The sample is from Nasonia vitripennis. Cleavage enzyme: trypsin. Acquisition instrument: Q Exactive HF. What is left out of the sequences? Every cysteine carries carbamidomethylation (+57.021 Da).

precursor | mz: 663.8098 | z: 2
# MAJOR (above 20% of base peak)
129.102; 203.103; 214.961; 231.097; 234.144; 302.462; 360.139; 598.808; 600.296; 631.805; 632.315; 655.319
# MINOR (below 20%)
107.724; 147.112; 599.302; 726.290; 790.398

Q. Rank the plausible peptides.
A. TEEIKM[Oxidation]ETDSK
How sure: 0.99
Other contenders: none

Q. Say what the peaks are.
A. y1-H2O 129.10 | y1 147.11 | a2 203.10 | b2 231.10 | y2 234.14 | b3 360.14 | prec-CH4SO^2 631.81 | y6 726.29

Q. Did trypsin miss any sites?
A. 1 (after K5).

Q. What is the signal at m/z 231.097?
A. m/z 231.097 corresponds to b2, i.e. the first 2 residues (TE), charge 1+.